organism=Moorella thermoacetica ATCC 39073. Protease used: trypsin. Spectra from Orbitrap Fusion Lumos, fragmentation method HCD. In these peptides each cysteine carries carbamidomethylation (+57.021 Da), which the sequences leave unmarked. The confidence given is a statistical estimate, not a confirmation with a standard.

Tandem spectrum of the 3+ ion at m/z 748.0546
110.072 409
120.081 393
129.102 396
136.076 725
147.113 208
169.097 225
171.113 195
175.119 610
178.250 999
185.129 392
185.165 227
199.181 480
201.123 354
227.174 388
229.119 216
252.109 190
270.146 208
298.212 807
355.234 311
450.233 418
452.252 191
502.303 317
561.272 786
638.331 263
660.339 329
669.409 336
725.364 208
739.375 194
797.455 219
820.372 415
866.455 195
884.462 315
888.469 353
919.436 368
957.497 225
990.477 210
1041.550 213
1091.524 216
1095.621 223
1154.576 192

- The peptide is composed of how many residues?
  It has 22 residues.

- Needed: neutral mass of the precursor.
  A neutral mass of 2241.142 Da follows from (m/z − 1.00728) × 3.

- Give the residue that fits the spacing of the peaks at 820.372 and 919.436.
  Here the gap is 99.064, a match for valine (V) with its residue mass of 99.068.

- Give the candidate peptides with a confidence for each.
  1. LLADEAIASPAVTAVCVPEGMK, 99%

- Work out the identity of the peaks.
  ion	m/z
y1-H2O	129.102
y1	147.113
a2	199.181
b2	227.174
b3	298.212
y5	561.272
y6	660.339
b8	797.455
y7	820.372
b9-H2O	866.455
b9	884.462
y8	919.436
y9	990.477
y10	1091.524

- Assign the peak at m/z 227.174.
  The peak at m/z 227.174 comes from b2, that is, the first 2 residues (LL), charge 1+.